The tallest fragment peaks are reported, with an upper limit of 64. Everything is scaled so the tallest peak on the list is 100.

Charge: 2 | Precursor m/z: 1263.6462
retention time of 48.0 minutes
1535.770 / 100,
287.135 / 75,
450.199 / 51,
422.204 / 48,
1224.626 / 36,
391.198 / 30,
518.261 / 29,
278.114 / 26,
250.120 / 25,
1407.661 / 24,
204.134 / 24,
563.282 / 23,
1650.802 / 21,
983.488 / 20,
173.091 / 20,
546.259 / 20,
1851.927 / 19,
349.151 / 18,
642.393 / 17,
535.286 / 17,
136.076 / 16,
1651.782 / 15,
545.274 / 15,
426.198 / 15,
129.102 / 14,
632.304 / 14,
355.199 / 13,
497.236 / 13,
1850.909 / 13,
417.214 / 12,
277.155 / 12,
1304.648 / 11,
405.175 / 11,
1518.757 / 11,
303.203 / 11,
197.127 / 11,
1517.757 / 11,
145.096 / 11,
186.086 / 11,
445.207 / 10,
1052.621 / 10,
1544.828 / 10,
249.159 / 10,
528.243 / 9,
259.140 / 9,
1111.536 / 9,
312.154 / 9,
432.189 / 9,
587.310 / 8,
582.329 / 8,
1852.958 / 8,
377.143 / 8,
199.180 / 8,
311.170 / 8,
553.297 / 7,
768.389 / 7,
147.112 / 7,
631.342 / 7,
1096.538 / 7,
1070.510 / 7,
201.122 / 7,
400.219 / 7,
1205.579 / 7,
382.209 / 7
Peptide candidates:
1. TANYLISIDPVDLSREGESYVGK - 99%
Precursor mass error: +5.1 ppm
Explained intensity: 70%
Precursor neutral mass: 2525.278 Da
Identified fragments:
1535.770  y14
287.135  b3
450.199  b4
422.204  a4
1224.626  y11
391.198  int NYL
278.114  int NY
250.120  int NY-CO
204.134  y2
563.282  b5
1650.802  y15
173.091  b2
546.259  b5-NH3
1851.927  y17 13C
349.151  int ANY
535.286  y5-H2O
136.076  immonium Y
545.274  b5-H2O
129.102  y1-H2O
1850.909  y17
277.155  int YL
1518.757  y14-NH3
303.203  y3
197.127  int PV
1517.757  y14-H2O
145.096  a2
186.086  int AN
249.159  int YL-CO
259.140  a3
1111.536  y10
312.154  int DPV
432.189  b4-H2O
553.297  y5
768.389  y14++
147.112  y1
201.122  int IS

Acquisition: Sample details: run type: standard. Fragment ions were generated by HCD. No biological sample was used; the peptides were synthesised.